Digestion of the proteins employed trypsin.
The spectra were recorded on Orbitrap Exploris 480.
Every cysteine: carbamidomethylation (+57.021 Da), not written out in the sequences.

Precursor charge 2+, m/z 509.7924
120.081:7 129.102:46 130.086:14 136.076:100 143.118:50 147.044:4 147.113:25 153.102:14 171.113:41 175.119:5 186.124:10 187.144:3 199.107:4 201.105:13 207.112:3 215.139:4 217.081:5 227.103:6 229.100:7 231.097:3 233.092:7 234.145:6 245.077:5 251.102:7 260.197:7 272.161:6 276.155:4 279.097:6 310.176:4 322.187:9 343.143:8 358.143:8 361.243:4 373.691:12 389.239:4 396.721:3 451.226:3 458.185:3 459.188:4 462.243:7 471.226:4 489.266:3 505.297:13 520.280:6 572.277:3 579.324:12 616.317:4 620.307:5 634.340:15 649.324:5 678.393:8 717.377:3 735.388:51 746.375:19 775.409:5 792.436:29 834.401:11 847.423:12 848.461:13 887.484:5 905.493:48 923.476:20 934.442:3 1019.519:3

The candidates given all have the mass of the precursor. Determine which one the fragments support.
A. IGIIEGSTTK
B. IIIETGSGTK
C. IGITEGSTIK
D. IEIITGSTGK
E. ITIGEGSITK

Answer: C
The matched b and y ions number 5 for A, 2 for B, 8 for C, 2 for D and 6 for E.

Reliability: very high, 99%
Assignments:
mz,ion
147.11,y1
260.20,y2
361.24,y3
505.30,y5
634.34,y6
735.39,y7
905.49,y9
171.11,b2
129.10,y1-H2O
130.09,y1-NH3
717.38,y7-H2O
887.48,y9-H2O
153.10,b2-H2O
143.12,a2
Another precursor seems to contribute: AVTPEMIEK/2 at m/z 509.27, with b3 272.16, y2 276.16, y3 389.24, y4 520.28, y5 649.32, y6 746.38, y7 847.42